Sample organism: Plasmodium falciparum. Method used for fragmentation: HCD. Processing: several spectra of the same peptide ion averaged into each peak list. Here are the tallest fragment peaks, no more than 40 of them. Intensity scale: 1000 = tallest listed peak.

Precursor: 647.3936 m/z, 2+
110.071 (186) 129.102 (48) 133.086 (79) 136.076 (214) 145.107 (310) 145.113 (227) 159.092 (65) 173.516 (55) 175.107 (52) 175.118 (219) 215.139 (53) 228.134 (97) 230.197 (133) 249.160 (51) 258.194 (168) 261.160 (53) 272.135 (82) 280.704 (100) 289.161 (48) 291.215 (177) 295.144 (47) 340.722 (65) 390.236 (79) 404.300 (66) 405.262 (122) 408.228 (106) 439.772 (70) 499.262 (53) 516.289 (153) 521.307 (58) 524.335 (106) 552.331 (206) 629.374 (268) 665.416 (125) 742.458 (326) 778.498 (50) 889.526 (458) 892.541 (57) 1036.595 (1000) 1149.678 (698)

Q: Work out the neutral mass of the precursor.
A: The calculation (m/z − 1.00728) × 2 returns 1292.773 Da.

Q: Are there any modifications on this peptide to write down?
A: Yes: an iTRAQ 4-plex tag on the N-terminus.

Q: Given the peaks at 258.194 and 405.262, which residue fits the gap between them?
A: The spacing comes out at 147.068. That corresponds to phenylalanine (F), residue mass 147.068.

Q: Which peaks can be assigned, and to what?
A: {"175.118": "y1", "289.161": "y2", "516.289": "y4", "629.374": "y5", "742.458": "y6", "889.526": "y7", "1036.595": "y8", "258.194": "b1", "405.262": "b2", "552.331": "b3", "665.416": "b4", "778.498": "b5", "892.541": "b6", "272.135": "y2-NH3", "499.262": "y4-NH3", "230.197": "a1", "524.335": "a3", "228.134": "int LN", "261.160": "int FL", "295.144": "int FF", "408.228": "int FFL", "521.307": "int FFLL", "145.107": "whole tag"}

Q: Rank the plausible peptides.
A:
* [+144.1021]-IFFLLNINR, probability 99%

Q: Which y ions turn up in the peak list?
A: y1, y2, y4, y5, y6, y7 and y8.

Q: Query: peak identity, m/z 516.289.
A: Peak m/z 516.289 -> y4: the last 4 residues (NINR), charge 1+.

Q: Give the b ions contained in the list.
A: b1, b2, b3, b4, b5 and b6.